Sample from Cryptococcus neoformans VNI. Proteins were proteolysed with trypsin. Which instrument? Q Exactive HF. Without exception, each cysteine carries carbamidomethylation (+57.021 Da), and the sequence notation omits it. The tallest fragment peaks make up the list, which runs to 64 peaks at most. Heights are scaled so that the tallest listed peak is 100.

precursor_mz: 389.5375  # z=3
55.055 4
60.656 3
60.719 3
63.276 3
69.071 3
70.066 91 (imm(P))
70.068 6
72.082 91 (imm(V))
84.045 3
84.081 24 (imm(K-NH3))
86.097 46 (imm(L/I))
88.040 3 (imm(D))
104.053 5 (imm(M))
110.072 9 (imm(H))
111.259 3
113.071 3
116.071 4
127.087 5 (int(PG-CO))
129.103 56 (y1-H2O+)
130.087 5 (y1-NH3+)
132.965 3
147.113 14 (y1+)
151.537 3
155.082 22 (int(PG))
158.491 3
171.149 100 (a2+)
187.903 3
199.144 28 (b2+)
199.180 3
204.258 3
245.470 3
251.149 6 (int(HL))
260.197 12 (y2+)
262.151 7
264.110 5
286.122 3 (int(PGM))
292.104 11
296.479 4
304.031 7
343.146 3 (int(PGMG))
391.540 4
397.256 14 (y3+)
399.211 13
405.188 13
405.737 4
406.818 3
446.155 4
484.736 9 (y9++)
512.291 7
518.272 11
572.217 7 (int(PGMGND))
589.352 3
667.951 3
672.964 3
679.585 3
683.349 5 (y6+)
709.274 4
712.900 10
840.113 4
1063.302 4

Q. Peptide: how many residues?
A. Peptide length = 11 residues.

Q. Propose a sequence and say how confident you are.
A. VVPGMGNDHLK
Probability: 0.99
Next best: none in contention

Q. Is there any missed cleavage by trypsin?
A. The peptide contains none.